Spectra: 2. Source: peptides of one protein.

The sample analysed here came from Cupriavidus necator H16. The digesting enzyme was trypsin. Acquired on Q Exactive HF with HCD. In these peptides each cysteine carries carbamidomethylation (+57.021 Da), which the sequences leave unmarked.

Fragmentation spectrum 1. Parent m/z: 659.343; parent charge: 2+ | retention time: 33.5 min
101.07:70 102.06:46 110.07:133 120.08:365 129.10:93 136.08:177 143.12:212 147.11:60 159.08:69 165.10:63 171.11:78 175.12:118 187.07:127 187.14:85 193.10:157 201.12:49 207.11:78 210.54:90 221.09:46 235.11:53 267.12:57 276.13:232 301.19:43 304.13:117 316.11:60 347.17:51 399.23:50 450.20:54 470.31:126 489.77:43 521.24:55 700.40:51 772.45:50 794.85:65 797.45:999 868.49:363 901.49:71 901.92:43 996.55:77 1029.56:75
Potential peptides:
1. SSFQAPTEPVVR (99%)
What each peak is:
mz,ion
101.07,imm. Q
102.06,imm. E
120.08,imm. F
175.12,y1
207.11,SF-CO internal
235.11,SF internal
276.13,FQ internal
304.13,b3-H2O
347.17,FQA internal
399.23,y7^2
450.20,b4
470.31,y4
489.77,y9-H2O^2
521.24,b5
700.40,y6
797.45,y7
868.49,y8
996.55,y9

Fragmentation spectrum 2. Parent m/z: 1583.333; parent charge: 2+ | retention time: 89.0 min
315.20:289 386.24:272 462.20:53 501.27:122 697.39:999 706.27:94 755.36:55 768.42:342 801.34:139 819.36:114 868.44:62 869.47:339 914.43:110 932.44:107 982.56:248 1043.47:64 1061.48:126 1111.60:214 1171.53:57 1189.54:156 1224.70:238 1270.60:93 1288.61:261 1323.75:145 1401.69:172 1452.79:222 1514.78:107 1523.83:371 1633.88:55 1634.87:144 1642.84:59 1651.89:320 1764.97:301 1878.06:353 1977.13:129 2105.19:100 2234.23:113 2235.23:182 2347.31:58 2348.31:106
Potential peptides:
1. M(+15.99)GTGVEDLLEQVLLQAEVLELTAPVDAPAK (99%)
What each peak is:
mz,ion
315.20,y3
386.24,y4
462.20,b5
501.27,y5
697.39,y7
706.27,b7
755.36,b8-CH4SO
768.42,y8
801.34,b8-H2O
819.36,b8
868.44,b9-CH4SO
869.47,y9
914.43,b9-H2O
932.44,b9
982.56,y10
1043.47,b10-H2O
1061.48,b10
1111.60,y11
1171.53,b11-H2O
1189.54,b11
1270.60,b12-H2O
1288.61,b12
1323.75,y13
1401.69,b13
1452.79,y14
1514.78,b14
1523.83,y15
1633.88,y16-H2O
1634.87,y16-NH3
1642.84,b15
1651.89,y16
1764.97,y17
1878.06,y18
1977.13,y19
2105.19,y20
2234.23,y21
2235.23,y21 isotope
2347.31,y22
2348.31,y22 isotope

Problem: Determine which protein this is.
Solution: Translation initiation factor IF-2 (infB, Q0K9B9).

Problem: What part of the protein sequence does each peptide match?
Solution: SSFQAPTEPVVR (368-379), MGTGVEDLLEQVLLQAEVLELTAPVDAPAK (610-639).

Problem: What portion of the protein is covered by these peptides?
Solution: Of 962 residues, they cover 42 (4%).